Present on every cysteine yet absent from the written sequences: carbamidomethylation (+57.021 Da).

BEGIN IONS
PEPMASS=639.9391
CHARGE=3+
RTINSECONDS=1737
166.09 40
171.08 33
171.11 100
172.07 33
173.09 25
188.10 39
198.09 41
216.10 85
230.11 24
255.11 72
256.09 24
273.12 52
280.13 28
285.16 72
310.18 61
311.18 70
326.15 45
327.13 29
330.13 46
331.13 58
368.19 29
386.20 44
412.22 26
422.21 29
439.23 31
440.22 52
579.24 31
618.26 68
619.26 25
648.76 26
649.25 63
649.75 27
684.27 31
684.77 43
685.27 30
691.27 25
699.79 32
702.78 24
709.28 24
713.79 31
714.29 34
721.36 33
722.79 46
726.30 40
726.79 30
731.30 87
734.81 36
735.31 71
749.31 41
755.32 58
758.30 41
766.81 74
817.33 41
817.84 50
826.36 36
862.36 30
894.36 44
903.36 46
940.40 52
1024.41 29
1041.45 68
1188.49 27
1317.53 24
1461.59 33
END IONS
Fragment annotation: 166.09 y1 +F; 280.13 y2 +N; 618.26 y5 +HSN; 755.32 y6 +H; 826.36 y7 +A; 940.40 y8 +N; 1041.45 y9 +T; 1188.49 y10 +M[Oxidation]; 1317.53 y11 +E; 702.78 y12^2 +S; 1461.59 y13 +G; 731.30 y13^2; 766.81 y14^2 +A; 817.33 y15^2 +T; 171.11 b2 +LG; 285.16 b3 +N; 386.20 b4 +T; 1024.41 y9-NH3; 722.79 y13-NH3^2; 758.30 y14-NH3^2; 894.36 y17-NH3^2; 368.19 b4-H2O; 439.23 b5-H2O; 172.07 int(GN); 173.09 int(TA); 188.10 int(NT-CO); 198.09 int(NT-H2O); 216.10 int(NT); 230.11 int(TAG); 255.11 int(GNT-H2O); 273.12 int(GNT); 817.84 y15^2 M+1
Match: LGNTAGSEM[Oxidation]TNAHHSNNF (0.90)
Chemical formula: C77H116N26O30S
Calculated mass: 1916.8071 Da
Share of listed intensity explained: 55%
Bond coverage: 14 of 17
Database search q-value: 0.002
Organism: Ramazzottius varieornatus
Precursor neutral mass: 1916.795 Da

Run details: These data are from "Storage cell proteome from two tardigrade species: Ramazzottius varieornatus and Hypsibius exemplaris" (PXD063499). The study's record names Ramazzottius varieornatus and Hypsibius exemplaris. Two tardigrade species with different desiccation tolerance were compared by proteomics of their isolated storage cells, aiming to identify protein differences that could explain the tolerance disparity. Storage cells were isolated from starved adult animals of each species. Protease: trypsin. The spectra come from Orbitrap Exploris 480, and fragmentation was by HCD.